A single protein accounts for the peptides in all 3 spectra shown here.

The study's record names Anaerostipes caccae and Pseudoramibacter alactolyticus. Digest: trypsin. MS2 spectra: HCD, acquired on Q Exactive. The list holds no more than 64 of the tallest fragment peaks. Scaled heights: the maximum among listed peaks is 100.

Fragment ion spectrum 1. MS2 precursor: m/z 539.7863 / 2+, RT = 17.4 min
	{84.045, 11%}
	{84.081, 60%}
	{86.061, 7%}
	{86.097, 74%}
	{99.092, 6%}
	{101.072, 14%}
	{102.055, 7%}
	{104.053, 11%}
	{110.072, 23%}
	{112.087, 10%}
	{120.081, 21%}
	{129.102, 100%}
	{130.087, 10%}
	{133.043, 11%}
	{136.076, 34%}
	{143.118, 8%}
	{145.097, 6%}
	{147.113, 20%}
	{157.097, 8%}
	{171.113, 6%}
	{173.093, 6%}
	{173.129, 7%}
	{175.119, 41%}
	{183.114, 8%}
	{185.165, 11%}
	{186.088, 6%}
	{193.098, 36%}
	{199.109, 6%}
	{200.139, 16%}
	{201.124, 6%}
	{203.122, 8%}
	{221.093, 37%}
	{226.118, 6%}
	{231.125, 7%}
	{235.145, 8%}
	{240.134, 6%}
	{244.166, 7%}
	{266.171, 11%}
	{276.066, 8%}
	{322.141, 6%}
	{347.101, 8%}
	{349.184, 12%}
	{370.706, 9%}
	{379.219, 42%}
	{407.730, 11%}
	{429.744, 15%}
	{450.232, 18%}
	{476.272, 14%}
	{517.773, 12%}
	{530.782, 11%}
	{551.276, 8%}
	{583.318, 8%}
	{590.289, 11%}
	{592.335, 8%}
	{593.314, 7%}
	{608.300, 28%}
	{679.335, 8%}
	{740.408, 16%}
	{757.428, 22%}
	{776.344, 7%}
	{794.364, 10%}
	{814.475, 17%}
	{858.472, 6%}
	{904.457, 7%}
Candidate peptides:
1) GYTPESIRR (probable)
Ion assignments: immonium E-H2O at 84.05; immonium L/I at 86.10; immonium E at 102.06; immonium R-NH3 at 112.09; immonium Y at 136.08; y1+ at 175.12; a2+ at 193.10; b2+ at 221.09; y4++ at 266.17; b3+ at 322.14; y6-NH3++ at 370.71; y6++ at 379.22; y7++ at 429.74; p-H2O++ at 530.78; PESIR internal at 583.32; y6-NH3+ at 740.41; y6+ at 757.43; y7+ at 858.47; b8+ at 904.46

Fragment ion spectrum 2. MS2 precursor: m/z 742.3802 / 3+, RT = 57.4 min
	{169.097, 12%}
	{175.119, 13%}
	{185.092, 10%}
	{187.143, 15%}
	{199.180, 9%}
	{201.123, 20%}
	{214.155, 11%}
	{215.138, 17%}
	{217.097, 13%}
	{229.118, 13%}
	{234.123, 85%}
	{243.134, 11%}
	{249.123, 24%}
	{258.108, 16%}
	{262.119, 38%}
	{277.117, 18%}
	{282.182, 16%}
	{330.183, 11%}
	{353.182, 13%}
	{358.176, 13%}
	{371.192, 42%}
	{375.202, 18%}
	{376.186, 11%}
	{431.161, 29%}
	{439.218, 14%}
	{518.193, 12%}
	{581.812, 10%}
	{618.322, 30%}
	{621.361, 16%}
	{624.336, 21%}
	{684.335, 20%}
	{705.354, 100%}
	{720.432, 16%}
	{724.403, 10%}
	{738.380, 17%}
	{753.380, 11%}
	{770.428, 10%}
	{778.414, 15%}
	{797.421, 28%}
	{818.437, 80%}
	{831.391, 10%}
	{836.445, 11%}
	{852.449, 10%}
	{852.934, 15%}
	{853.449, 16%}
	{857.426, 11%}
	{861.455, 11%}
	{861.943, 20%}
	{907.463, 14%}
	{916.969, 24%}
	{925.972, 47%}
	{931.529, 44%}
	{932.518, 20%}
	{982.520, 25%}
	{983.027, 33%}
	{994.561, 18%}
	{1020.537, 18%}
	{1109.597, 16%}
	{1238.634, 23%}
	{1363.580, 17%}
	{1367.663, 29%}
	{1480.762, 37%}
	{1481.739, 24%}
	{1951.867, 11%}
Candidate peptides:
1) NFIEQIIEEDLKEGKYEK (probable)
Ion assignments: a2+ at 234.12; b2+ at 262.12; IEQ-H2O internal at 353.18; b3-NH3+ at 358.18; IEQ internal at 371.19; b3+ at 375.20; y3+ at 439.22; y5+ at 624.34; y11++ at 684.34; y6+ at 753.38; y13++ at 797.42; y14-H2O++ at 852.45; y14-NH3++ at 852.93; y14++ at 861.46; y15-H2O++ at 916.97; y15++ at 925.97; y16++ at 982.52; y16++ isotope at 983.03; y8+ at 994.56; y9+ at 1109.60; y10+ at 1238.63; y11+ at 1367.66; y12+ at 1480.76

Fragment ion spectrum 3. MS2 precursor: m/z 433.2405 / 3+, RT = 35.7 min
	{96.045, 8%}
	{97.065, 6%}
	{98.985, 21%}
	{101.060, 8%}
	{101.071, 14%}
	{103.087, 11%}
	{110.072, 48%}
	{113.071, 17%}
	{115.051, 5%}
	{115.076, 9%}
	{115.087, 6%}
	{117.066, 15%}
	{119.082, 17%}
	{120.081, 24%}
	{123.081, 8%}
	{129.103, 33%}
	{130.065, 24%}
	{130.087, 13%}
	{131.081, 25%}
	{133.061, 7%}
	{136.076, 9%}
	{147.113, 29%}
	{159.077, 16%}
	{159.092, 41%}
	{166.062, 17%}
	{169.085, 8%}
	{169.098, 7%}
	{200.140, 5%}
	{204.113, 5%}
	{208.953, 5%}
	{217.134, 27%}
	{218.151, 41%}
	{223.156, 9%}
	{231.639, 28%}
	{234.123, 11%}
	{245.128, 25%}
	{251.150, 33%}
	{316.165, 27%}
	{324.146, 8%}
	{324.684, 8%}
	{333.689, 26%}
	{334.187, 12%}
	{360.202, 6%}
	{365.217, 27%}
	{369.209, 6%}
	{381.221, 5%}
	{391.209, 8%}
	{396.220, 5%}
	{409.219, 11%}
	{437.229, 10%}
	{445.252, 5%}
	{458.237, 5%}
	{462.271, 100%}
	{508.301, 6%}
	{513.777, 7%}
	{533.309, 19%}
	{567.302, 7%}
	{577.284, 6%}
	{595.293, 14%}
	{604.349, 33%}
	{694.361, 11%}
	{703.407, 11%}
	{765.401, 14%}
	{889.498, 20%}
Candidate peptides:
1) GTIHWVAAPFAK (confident)
Ion assignments: immonium H at 110.07; immonium F at 120.08; y1-H2O+ at 129.10; y1-NH3+ at 130.09; a2+ at 131.08; y1+ at 147.11; b2+ at 159.08; immonium W at 159.09; AP internal at 169.10; y2-H2O+ at 200.14; PF-CO internal at 217.13; y2+ at 218.15; IH-CO internal at 223.16; y4++ at 231.64; PF internal at 245.13; IH internal at 251.15; APF internal at 316.17; HW internal at 324.15; y3+ at 365.22; a4+ at 381.22; b4-H2O+ at 391.21; b4+ at 409.22; IHW internal at 437.23; y8++ at 445.25; b9-H2O++ at 458.24; y4+ at 462.27; y9++ at 513.78; y5+ at 533.31; b11-H2O++ at 567.30; b5-H2O+ at 577.28; b5+ at 595.29; y6+ at 604.35; b6+ at 694.36; y7+ at 703.41; b7+ at 765.40; y8+ at 889.50

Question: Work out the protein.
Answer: Glutamine--tRNA ligase (glnS, B0MGP1, Anaerostipes caccae).

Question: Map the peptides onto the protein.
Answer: NFIEQIIEEDLKEGKYEK (8-25), GYTPESIRR (299-307), GTIHWVAAPFAK (454-465).

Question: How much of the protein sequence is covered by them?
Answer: 39 of 552 residues, which is 7%.